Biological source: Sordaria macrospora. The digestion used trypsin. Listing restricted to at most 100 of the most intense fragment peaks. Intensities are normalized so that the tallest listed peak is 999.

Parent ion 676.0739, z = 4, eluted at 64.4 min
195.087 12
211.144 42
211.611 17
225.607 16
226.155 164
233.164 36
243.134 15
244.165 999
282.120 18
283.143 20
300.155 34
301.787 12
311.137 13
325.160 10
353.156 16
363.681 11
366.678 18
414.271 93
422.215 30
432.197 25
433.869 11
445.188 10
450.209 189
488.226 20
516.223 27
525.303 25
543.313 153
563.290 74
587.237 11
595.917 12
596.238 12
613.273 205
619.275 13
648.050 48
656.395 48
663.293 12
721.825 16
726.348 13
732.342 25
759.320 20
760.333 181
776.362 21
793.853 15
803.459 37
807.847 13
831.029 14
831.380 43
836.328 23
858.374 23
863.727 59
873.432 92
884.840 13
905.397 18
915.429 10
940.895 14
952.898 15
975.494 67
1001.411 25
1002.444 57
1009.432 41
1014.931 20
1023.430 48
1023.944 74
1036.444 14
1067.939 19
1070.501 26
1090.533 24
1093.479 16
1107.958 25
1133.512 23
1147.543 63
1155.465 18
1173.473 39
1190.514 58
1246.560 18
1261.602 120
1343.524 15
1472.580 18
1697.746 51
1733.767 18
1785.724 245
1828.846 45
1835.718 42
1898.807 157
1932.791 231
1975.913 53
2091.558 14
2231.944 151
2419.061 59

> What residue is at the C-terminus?
K = lysine.

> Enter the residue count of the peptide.
The peptide is 25 residues long.

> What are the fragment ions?
244.165  y2
414.271  y4
543.313  y5
656.395  y6
803.459  y7
1090.533  y10
1147.543  y11
1261.602  y12
793.853  y15²⁺
858.374  y16²⁺
1828.846  y17
1975.913  y18
211.144  b2
563.290  b6
726.348  b7
363.681  b7²⁺
873.432  b8
1898.807  b18
1023.430  b19²⁺
226.155  y2-H2O
525.303  y5-H2O
1697.746  y16-H2O
940.895  b18-H2O²⁺
1014.931  b19-NH3²⁺
195.087  internal GH
243.134  internal IE
282.120  internal GSH
283.143  internal YF-CO
300.155  internal IEG
311.137  internal YF
353.156  internal AGSH
450.209  internal PAGSH
613.273  internal PAGSHY

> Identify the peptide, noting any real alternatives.
LPAGSHYFIEMGHNGN(+0.98)GDFIEGIPK
Match probability: 0.95

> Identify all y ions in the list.
y2, y4, y5, y6, y7, y10, y11, y12, y15, y16, y17 and y18.

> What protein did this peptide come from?
Extracellular serine-rich protein (SMACR_08770, A0A8S8ZLK9), residues 300 to 324.

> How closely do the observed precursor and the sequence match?
The expected m/z is 676.0733, making the error +0.8 ppm.

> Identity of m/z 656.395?
m/z 656.395 is due to y6, that is, the last 6 residues (IEGIPK), charge 1+.